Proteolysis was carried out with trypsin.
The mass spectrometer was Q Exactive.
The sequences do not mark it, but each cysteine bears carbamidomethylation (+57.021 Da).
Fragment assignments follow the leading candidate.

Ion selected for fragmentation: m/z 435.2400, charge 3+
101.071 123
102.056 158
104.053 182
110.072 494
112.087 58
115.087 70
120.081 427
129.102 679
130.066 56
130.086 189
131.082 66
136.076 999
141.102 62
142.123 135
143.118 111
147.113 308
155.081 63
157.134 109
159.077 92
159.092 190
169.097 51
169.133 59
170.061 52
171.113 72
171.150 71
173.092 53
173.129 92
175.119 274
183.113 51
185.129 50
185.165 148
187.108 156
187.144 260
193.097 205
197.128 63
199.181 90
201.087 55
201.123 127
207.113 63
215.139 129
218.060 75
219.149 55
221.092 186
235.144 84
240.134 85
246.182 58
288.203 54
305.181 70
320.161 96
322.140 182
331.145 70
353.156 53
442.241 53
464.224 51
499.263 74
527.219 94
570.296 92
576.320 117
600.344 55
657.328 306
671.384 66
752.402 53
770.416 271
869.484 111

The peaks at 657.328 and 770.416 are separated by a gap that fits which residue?
Delta = 113.088; match: leucine or isoleucine (L/I) (residue mass 113.084).

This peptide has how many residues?
Peptide length = 13 residues.

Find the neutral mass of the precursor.
The calculation (m/z − 1.00728) × 3 returns 1302.698 Da.

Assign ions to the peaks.
147.113: y1; 305.181: y3; 442.241: y4; 499.263: y5; 570.296: y6; 657.328: y7; 770.416: y8; 869.484: y9; 215.139: b2; 129.102: y1-H2O; 130.086: y1-NH3; 320.161: y7-H2O 2+; 752.402: y8-H2O; 197.128: b2-H2O; 187.144: a2; 322.140: internal TGY; 353.156: internal SAGH; 110.072: Imm-H; 136.076: Imm-Y

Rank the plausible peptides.
#1 ITGYVLSAGHGTK | 0.99

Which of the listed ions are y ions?
y1, y3, y4, y5, y6, y7, y8 and y9.

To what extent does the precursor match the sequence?
Calculated m/z 435.2383 implies an error of +3.8 ppm.

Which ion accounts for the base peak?
m/z 136.076 is Imm-Y: the immonium ion of tyrosine.

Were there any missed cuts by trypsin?
No, none.